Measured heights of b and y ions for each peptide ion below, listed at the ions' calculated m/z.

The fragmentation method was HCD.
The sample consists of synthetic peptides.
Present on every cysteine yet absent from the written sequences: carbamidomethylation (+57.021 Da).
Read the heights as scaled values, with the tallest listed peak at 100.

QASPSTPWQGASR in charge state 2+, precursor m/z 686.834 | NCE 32
- 175.119  5 y1
- 200.103  29 b2
- 262.151  4 y2
- 287.135  19 b3
- 333.188  2 y3
- 352.677  1 y6^2
- 390.210  15 y4
- 401.204  11 y7^2
- 451.728  5 y8^2
- 518.268  10 y5
- 543.770  10 y10^2
- 587.286  5 y11^2
- 669.320  9 b7
- 704.347  7 y6
- 801.400  100 y7
- 902.448  16 y8
- 989.480  15 y9
- 1086.533  75 y10
- 1173.565  35 y11
- 1244.602  3 y12

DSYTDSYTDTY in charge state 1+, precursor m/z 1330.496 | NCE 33
- 182.081  11 y1
- 203.066  27 b2
- 283.129  24 y2
- 366.130  47 b3
- 398.156  4 y3
- 467.177  100 b4
- 499.203  5 y4
- 582.204  20 b5
- 669.236  25 b6
- 832.300  6 b7

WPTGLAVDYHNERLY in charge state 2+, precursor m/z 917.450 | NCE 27
- 284.139  13 b2
- 385.187  20 b3
- 451.266  13 y3
- 555.293  13 b5
- 626.330  13 b6
- 694.352  13 y5
- 770.371  13 b13^2
- 775.884  27 y13^2
- 824.410  100 y14^2
- 826.913  13 b14^2
- 831.411  20 y6
- 840.425  20 b8
- 994.474  40 y7
- 1109.501  33 y8
- 1208.569  27 y9
- 1279.607  27 y10
- 1449.712  13 y12
- 1550.760  20 y13

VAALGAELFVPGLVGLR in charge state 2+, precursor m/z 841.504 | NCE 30
- 171.113  16 b2
- 175.119  3 y1
- 242.150  41 b3
- 345.224  5 y3
- 355.234  5 b4
- 412.255  5 b5
- 444.293  4 y4
- 483.293  5 b6
- 612.335  13 b7
- 614.398  3 y6
- 711.451  100 y7
- 725.419  7 b8
- 810.520  41 y8
- 872.488  7 b9
- 957.588  78 y9
- 1070.672  41 y10
- 1199.715  35 y11
- 1270.752  17 y12
- 1327.773  47 y13
- 1440.857  3 y14

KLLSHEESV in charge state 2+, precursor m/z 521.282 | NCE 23
- 118.086  7 y1
- 205.118  37 y2
- 242.186  9 b2
- 334.161  6 y3
- 354.706  5 b6^2
- 355.270  14 b3
- 419.227  58 b7^2
- 442.302  5 b4
- 462.743  100 b8^2
- 579.361  17 b5
- 600.262  11 y5
- 687.294  24 y6
- 708.404  18 b6
- 800.378  36 y7
- 837.446  39 b7
- 913.463  40 y8
- 924.479  9 b8

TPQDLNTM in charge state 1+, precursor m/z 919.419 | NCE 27
- 199.108  13 b2
- 251.106  6 y2
- 327.166  11 b3
- 442.193  100 b4
- 555.277  82 b5
- 669.320  64 b6
- 721.319  8 y6
- 770.368  33 b7
- 818.371  30 y7